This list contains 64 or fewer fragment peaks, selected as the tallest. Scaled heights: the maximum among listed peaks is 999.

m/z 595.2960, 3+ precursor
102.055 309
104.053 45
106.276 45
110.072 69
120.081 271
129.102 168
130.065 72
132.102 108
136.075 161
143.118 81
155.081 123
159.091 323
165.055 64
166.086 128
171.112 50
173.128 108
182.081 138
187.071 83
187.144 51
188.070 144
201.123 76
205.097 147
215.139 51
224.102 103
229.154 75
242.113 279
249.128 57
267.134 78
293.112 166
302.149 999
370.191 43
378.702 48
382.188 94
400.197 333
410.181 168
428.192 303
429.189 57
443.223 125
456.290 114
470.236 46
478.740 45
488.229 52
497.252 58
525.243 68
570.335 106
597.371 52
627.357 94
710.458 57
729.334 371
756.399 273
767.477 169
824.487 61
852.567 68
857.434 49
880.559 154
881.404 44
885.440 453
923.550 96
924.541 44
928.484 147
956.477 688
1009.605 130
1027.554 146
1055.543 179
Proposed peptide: SRIVNGEEAVPGSWPW - 99%
PTMs: none; Formula: C81H118N22O24; Explained intensity: 61%; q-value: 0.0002; Organism: Bos taurus; Neutral mass: 1782.866 Da; Residues whose order the peaks leave open: S1-V4, P11-S13
Peak labels: 102.055 [immonium E] | 143.118 [int(AV-CO)] | 155.081 [int(PG)] | 159.091 [immonium W] | 171.112 [int(AV)] | 187.071 [int(GE)] | 205.097 [y1] | 224.102 [int(PGS-H2O)] | 242.113 [int(PGS)] | 302.149 [y2] | 370.191 [b7-NH3^2] | 378.702 [b7^2] | 428.192 [int(PGSW)] | 443.223 [b8^2] | 456.290 [b4] | 478.740 [b9^2] | 488.229 [y3] | 525.243 [int(PGSWP)] | 570.335 [b5] | 627.357 [b6] | 729.334 [y6] | 756.399 [b7] | 885.440 [b8] | 928.484 [a9] | 956.477 [b9] | 1027.554 [a10] | 1055.543 [b10]

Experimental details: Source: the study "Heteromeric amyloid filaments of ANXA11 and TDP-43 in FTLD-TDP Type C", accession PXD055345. The origin of the sample is Homo sapiens. Sample conditions: material: prefrontal cortex, sarkosyl-insoluble filament extract; clinical group: FTLD-TDP type C; extract: sarkosyl-insoluble, chymotrypsin digest; fraction: 4. Protease for the digest: chymotrypsin. MS/MS on Q Exactive Plus, fragmentation by HCD.